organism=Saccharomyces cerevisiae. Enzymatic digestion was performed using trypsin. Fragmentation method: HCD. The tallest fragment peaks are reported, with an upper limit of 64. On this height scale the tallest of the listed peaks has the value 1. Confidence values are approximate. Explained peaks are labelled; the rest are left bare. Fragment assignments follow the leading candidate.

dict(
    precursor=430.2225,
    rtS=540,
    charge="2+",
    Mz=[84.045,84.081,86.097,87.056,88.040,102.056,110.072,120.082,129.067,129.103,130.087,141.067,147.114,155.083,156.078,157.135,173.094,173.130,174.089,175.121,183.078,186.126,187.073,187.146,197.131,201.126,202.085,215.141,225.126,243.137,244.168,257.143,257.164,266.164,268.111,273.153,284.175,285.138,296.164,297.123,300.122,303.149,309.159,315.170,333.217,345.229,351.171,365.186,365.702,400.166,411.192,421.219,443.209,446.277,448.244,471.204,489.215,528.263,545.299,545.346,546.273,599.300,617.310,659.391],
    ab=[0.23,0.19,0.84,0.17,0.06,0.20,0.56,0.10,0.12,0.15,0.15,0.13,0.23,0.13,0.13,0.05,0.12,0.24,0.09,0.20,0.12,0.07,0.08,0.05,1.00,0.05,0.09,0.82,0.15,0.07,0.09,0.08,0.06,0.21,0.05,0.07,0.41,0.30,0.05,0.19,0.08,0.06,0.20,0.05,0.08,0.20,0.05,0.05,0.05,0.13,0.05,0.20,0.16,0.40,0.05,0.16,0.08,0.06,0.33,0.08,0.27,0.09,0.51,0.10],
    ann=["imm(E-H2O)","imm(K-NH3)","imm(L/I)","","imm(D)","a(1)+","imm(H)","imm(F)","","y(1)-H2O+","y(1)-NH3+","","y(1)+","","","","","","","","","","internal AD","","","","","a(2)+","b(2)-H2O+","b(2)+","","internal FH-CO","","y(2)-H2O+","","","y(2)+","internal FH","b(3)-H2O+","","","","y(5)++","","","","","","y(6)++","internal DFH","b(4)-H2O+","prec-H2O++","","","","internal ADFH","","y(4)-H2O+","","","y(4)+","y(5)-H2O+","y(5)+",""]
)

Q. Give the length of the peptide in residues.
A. A total of 7 residues.

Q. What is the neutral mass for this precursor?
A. 858.430 Da; that is (m/z − 1.00728) times 2.

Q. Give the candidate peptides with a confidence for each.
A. ELADFHK
Confidence: 95%
Other contenders: n/a